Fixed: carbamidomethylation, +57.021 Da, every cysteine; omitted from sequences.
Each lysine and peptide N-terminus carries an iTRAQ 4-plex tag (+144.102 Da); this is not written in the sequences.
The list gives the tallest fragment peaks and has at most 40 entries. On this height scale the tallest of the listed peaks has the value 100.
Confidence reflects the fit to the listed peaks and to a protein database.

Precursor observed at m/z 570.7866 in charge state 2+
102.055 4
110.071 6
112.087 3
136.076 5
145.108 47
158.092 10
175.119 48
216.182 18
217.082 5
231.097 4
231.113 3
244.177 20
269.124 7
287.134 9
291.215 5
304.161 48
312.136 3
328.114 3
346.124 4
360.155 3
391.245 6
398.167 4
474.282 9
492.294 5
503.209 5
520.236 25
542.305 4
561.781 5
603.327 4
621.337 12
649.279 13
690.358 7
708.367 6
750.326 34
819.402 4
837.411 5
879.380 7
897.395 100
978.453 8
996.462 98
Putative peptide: VFTESEER
Reliability: confident
Formula: C46[13C]3H77N12[15N]O18
Calculated monoisotopic mass: 1139.5581 Da
Matched intensity: 76%
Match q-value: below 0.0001
Taxon: Mus musculus
Measured neutral mass: 1139.559 Da
Fragment ions:
175.119: y_1
304.161: y_2
520.236: y_4
649.279: y_5
750.326: y_6
897.395: y_7
244.177: b_1
391.245: b_2
492.294: b_3
621.337: b_4
708.367: b_5
837.411: b_6
158.092: y_1-17
287.134: y_2-17
503.209: y_4-17
879.380: y_7-18
474.282: b_3-18
603.327: b_4-18
690.358: b_5-18
819.402: b_6-18
216.182: a_1
561.781: precursor-18^2
217.082: int ES
231.097: int TE
328.114: int ESE-18
346.124: int ESE
102.055: immonium E
112.087: immonium R-17
145.108: whole tag

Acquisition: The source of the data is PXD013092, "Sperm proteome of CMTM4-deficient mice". Sample from Mus musculus. Sample details: material: sperm; itraq mix: Cmtm4 knockout and wild type. Digestion protease: trypsin. Instrument for these spectra: Q Exactive.